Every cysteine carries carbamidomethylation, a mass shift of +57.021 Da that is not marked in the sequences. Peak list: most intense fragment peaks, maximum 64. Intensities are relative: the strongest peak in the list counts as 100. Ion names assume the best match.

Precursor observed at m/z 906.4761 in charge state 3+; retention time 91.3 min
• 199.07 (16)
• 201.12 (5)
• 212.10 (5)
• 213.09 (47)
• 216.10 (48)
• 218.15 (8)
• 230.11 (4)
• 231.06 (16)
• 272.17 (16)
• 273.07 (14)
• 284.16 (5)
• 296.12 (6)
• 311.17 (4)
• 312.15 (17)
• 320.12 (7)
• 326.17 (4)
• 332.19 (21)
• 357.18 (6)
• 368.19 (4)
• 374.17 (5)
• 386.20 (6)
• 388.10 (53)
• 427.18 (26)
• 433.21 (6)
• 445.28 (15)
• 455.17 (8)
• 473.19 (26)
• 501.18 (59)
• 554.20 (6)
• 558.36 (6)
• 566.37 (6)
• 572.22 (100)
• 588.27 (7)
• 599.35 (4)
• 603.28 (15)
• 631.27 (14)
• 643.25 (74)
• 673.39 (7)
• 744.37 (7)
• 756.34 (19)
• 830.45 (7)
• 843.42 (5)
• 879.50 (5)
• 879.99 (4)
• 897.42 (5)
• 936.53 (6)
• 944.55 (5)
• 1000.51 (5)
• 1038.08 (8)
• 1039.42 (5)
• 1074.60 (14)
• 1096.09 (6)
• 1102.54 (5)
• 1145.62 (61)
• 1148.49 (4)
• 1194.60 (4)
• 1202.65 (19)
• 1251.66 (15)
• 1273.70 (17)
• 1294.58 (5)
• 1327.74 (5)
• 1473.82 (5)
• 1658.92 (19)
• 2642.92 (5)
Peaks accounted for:
ion	m/z
b2-NH3	199.07
y2-NH3	201.12
b2	216.10
y2	218.15
b3-NH3	296.12
internal PDV	312.15
internal DGF	320.12
y3	332.19
internal PEF	374.17
internal PDVD	427.18
internal DGFL	433.21
y4	445.28
y5	558.36
internal PEFVD	588.27
y6	673.39
y17++	879.50
y20++	1038.08
y10	1145.62
y23++	1202.65
y11	1273.70
y13	1473.82
y16	1658.92
Rank 1: SQPDVDGFLVGGASLKPEFVDIINAK at M+1
Probability: 90%
Mods: none | Elemental formula: C123H194N30O39 | Monoisotopic mass: 2715.4119 Da | Share of listed intensity explained: 35% | Protein: Triosephosphate isomerase (TPI1, P60174) | Location: 223-248 | Organism: Homo sapiens | Neutral mass: 2716.406 Da (M+1 peak)

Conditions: The sample was taken from Homo sapiens. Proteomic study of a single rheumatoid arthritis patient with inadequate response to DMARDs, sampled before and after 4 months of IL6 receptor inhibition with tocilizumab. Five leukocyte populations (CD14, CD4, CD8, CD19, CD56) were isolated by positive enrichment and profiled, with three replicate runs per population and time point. Peptides were fragmented with HCD.